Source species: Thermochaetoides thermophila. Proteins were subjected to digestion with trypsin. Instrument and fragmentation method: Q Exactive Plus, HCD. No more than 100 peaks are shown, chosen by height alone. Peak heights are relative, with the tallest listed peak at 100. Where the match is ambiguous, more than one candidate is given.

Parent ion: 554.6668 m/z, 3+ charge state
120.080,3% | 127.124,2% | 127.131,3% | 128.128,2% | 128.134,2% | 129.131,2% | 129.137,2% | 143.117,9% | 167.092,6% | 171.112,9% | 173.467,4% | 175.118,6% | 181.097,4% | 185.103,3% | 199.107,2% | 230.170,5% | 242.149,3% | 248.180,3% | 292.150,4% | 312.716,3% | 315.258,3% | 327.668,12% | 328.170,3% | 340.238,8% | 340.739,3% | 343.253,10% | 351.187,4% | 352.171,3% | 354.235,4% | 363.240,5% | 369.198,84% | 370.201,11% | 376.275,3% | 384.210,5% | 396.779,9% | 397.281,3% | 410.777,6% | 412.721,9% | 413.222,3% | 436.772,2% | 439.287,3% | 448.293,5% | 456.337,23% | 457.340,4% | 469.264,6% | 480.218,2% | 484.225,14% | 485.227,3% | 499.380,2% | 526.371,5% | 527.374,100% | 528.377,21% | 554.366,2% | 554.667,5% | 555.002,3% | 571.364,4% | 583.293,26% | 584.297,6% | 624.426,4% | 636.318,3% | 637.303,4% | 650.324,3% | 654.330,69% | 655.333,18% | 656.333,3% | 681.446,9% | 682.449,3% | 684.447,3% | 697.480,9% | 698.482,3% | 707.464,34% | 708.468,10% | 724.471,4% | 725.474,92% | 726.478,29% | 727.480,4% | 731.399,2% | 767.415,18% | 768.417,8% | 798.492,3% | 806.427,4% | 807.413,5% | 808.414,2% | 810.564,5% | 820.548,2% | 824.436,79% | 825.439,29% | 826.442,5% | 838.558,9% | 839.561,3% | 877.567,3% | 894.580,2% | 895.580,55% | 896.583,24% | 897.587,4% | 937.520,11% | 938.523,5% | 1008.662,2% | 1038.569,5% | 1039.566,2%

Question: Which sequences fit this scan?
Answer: (tmt)-LLAPTIGIAVDH(cam)R
Assignment confidence: good, 90%
Next best: n/a

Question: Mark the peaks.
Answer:
| m/z | ion |
|---|---|
| 175.12 | y1 |
| 369.20 | y2 |
| 185.10 | y2 2+ |
| 484.23 | y3 |
| 583.29 | y4 |
| 292.15 | y4 2+ |
| 654.33 | y5 |
| 327.67 | y5 2+ |
| 767.42 | y6 |
| 384.21 | y6 2+ |
| 824.44 | y7 |
| 412.72 | y7 2+ |
| 937.52 | y8 |
| 469.26 | y8 2+ |
| 1038.57 | y9 |
| 343.25 | b1 |
| 456.34 | b2 |
| 527.37 | b3 |
| 624.43 | b4 |
| 725.47 | b5 |
| 838.56 | b6 |
| 895.58 | b7 |
| 1008.66 | b8 |
| 351.19 | y2-H2O |
| 352.17 | y2-NH3 |
| 636.32 | y5-H2O |
| 637.30 | y5-NH3 |
| 806.43 | y7-H2O |
| 807.41 | y7-NH3 |
| 707.46 | b5-H2O |
| 820.55 | b6-H2O |
| 877.57 | b7-H2O |
| 315.26 | a1 |
| 499.38 | a3 |
| 697.48 | a5 |
| 810.56 | a6 |
| 554.67 | precursor 3+ |
| 143.12 | int IG-CO |
| 171.11 | int IG |
| 181.10 | int PT-H2O |
| 199.11 | int PT |
| 242.15 | int GIA |
| 480.22 | int AVDH(cam) |
| 230.17 | intact tag |
| 127.12 | reporter |
| 127.13 | reporter |
| 128.13 | reporter |
| 128.13 | reporter |
| 129.13 | reporter |
| 129.14 | reporter |
| 328.17 | y5 2+ M+1 |
| 370.20 | y2 M+1 |
| 413.22 | y7 2+ M+1 |
| 457.34 | b2 M+1 |
| 485.23 | y3 M+1 |
| 528.38 | b3 M+1 |
| 555.00 | precursor 3+ M+1 |
| 584.30 | y4 M+1 |
| 655.33 | y5 M+1 |
| 656.33 | y5 M+2 |
| 698.48 | a5 M+1 |
| 708.47 | b5-H2O M+1 |
| 726.48 | b5 M+1 |
| 727.48 | b5 M+2 |
| 768.42 | y6 M+1 |
| 808.41 | y7-NH3 M+1 |
| 825.44 | y7 M+1 |
| 826.44 | y7 M+2 |
| 839.56 | b6 M+1 |
| 896.58 | b7 M+1 |
| 897.59 | b7 M+2 |
| 938.52 | y8 M+1 |
| 1039.57 | y9 M+1 |

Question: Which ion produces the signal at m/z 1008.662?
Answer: For m/z 1008.662, the assignment is b8: the first 8 residues (LLAPTIGI), charge 1+.

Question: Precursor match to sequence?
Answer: With a calculated m/z of 554.6682, the error comes to -2.5 ppm.

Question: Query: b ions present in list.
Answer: b1, b2, b3, b4, b5, b6, b7 and b8.